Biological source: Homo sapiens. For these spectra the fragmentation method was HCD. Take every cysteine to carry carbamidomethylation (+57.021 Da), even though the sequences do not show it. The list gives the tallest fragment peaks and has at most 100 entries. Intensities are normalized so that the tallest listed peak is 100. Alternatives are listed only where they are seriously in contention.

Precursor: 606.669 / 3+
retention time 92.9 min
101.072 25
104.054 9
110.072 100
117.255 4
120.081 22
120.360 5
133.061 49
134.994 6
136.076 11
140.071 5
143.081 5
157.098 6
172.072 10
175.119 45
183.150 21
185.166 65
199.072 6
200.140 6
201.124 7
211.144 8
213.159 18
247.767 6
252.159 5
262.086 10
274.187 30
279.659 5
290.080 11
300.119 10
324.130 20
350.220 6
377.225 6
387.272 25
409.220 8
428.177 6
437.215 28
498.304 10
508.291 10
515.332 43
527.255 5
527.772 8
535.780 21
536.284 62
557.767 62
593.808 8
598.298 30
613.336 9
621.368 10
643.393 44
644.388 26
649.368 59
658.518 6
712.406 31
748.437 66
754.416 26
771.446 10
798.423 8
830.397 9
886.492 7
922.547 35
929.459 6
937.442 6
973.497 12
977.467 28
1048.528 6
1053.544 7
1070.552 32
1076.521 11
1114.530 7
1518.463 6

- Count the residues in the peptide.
  It contains 16 residues.

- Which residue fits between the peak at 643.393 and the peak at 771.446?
  The separation is 128.053, consistent with glutamine (Q) at residue mass 128.059.

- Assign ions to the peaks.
  y1+: 175.119
y2+: 274.187
y3+: 387.272
y4+: 515.332
y5+: 643.393
y6+: 771.446
y8+: 973.497
y9+: 1070.552
y9++: 535.780
b2+: 213.159
b5+: 536.284
b6+: 649.368
b7+: 748.437
y4-NH3+: 498.304
y6-NH3+: 754.416
y9-NH3+: 1053.544
a2+: 185.166
a5+: 508.291
a6+: 621.368
internal PSD: 300.119
internal GEH: 324.130
internal HIV: 350.220
internal PSDQ: 428.177
internal LGEH: 437.215
Q immonium: 101.072
H immonium: 110.072

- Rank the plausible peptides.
  VLGEHIVPSDQQQIVR, confident

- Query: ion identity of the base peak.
  That's H immonium at m/z 110.072, in other words the immonium ion of histidine.